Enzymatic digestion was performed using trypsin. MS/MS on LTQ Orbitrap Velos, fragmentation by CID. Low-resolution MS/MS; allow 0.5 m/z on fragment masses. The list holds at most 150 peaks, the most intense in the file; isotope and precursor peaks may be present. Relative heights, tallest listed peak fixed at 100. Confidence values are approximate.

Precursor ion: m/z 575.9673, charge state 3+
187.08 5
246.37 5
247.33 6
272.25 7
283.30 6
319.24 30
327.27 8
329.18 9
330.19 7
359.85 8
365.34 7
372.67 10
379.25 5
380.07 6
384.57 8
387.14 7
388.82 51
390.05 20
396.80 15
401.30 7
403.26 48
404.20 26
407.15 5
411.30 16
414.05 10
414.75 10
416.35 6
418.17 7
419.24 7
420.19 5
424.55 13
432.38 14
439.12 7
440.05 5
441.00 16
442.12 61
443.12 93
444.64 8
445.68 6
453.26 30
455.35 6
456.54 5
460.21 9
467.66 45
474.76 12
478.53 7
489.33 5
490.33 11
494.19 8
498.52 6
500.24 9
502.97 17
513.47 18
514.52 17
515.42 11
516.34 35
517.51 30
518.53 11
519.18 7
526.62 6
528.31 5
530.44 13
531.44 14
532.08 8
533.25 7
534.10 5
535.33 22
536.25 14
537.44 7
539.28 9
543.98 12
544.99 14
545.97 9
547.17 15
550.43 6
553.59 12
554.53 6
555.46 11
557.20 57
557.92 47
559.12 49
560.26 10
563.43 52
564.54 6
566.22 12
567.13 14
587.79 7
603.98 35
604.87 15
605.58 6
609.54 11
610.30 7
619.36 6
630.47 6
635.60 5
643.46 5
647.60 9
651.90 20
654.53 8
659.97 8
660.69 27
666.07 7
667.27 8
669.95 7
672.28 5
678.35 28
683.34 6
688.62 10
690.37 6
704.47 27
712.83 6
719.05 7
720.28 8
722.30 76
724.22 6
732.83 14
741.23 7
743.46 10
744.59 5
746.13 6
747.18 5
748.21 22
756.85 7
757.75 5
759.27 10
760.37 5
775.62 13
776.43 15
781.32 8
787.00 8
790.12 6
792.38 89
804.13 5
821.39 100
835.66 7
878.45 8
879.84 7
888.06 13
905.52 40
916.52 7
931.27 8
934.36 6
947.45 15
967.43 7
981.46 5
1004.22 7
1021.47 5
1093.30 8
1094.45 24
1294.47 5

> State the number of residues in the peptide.
15 amino acid residues.

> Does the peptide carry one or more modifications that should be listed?
No modifications to list.

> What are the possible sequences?
FAQIVYVINDMLGDK
Match probability: 0.99
Lower-ranked matches: nothing close

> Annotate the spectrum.
319.24 is y3 +GDK, 432.38 is y4 +L, 563.43 is y5 +M, 678.35 is y6 +D, 792.38 is y7 +N, 396.80 is y7 2+, 905.52 is y8 +I, 453.26 is y8 2+, 502.97 is y9 2+ +V, 690.37 is y12 2+ +IVY, 460.21 is b4, 559.12 is b5 +V, 722.30 is b6 +Y, 821.39 is b7 +V, 411.30 is b7 2+, 467.66 is b8 2+ +I, 732.83 is b13 2+, 329.18 is b3-H2O, 704.47 is b12 2+ or b6-H2O, 560.26 is b5 isotope, 564.54 is y5 isotope

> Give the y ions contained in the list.
y3, y4, y5, y6, y7, y8, y9 and y12.

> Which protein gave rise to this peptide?
glucan endo-1,3-beta-D-glucosidase (BN1708_001925, A0A0G4KD97), residues 525 to 539; number of other genes with the same peptide: 5.

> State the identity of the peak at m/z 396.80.
m/z 396.80 represents y7 2+, namely the last 7 residues (NDMLGDK), charge 2+.